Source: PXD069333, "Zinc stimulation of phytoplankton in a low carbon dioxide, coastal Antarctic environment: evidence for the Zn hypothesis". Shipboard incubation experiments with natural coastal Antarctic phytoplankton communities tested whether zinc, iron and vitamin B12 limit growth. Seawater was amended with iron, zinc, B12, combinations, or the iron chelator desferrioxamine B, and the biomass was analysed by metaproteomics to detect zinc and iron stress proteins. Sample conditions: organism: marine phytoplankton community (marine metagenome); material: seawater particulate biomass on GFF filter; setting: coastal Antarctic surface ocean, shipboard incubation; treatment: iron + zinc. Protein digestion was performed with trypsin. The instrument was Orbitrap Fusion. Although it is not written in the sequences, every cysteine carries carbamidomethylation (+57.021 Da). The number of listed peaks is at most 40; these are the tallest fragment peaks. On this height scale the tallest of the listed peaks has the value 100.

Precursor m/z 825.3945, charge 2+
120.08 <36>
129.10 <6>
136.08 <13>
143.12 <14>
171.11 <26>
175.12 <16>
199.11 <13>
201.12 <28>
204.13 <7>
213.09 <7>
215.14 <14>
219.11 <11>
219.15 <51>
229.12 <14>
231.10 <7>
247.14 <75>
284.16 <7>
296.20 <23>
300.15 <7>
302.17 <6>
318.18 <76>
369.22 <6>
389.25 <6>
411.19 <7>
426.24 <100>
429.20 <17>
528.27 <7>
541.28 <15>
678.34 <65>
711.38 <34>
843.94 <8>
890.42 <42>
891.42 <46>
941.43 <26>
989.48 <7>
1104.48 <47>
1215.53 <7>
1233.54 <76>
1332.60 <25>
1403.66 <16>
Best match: VFAVEYDDGIDGPPR
Certainty: 0.99
Precursor mass error: +0.7 ppm
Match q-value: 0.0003
Measured neutral mass: 1648.774 Da
Fragment assignments:
  120.08 Imm-F
  136.08 Imm-Y
  143.12 internal AV-28
  171.11 internal AV
  175.12 y1
  201.12 internal VE-28
  219.11 internal FA
  219.15 a2
  229.12 internal VE
  247.14 b2
  300.15 internal AVE
  318.18 b3
  369.22 y3
  426.24 y4
  541.28 y5
  711.38 y7
  941.43 y9
  1104.48 y10
  1215.53 y11-18
  1233.54 y11
  1332.60 y12